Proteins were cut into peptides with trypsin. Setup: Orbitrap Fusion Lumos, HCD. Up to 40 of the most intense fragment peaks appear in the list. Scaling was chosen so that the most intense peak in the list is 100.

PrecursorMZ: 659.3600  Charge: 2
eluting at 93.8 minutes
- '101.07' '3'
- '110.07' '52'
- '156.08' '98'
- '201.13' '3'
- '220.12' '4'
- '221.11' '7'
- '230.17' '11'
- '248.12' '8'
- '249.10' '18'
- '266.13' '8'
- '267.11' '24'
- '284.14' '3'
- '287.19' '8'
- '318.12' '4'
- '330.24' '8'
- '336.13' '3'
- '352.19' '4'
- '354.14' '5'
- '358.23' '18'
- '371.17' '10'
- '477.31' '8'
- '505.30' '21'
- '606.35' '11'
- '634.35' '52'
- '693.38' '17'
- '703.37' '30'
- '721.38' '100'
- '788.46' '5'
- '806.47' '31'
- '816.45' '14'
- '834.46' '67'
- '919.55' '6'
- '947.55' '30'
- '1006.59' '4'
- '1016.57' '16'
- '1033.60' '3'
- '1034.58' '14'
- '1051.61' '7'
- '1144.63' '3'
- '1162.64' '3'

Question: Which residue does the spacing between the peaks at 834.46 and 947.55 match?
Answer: Spacing 113.09 -> leucine or isoleucine (L/I), residue mass 113.08.

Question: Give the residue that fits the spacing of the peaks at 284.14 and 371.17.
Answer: Peak-to-peak difference 87.03; matches serine (S), residue mass 87.03.

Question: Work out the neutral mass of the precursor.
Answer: The neutral mass is 1316.705 Da, from (m/z − 1.00728) × 2.

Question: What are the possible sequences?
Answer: [TMT6plex]-GAFESLLSQH
Posterior probability: 99%

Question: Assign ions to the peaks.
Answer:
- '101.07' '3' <imm. Q>
- '110.07' '52' <imm. H>
- '156.08' '98' <y1+>
- '201.13' '3' <internal SL>
- '220.12' '4' <n/a>
- '221.11' '7' <n/a>
- '230.17' '11' <whole tag>
- '248.12' '8' <n/a>
- '249.10' '18' <n/a>
- '266.13' '8' <y2-H2O+>
- '267.11' '24' <y2-NH3+>
- '284.14' '3' <y2+>
- '287.19' '8' <b1+>
- '318.12' '4' <n/a>
- '330.24' '8' <a2+>
- '336.13' '3' <n/a>
- '352.19' '4' <n/a>
- '354.14' '5' <y3-NH3+>
- '358.23' '18' <b2+>
- '371.17' '10' <y3+>
- '477.31' '8' <a3+>
- '505.30' '21' <b3+>
- '606.35' '11' <a4+>
- '634.35' '52' <b4+>
- '693.38' '17' <a5+>
- '703.37' '30' <b5-H2O+>
- '721.38' '100' <b5+>
- '788.46' '5' <n/a>
- '806.47' '31' <a6+>
- '816.45' '14' <b6-H2O+>
- '834.46' '67' <b6+>
- '919.55' '6' <a7+>
- '947.55' '30' <b7+>
- '1006.59' '4' <a8+>
- '1016.57' '16' <b8-H2O+>
- '1033.60' '3' <n/a>
- '1034.58' '14' <b8+>
- '1051.61' '7' <n/a>
- '1144.63' '3' <b9-H2O+>
- '1162.64' '3' <b9+>

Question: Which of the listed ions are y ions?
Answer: y1, y2 and y3.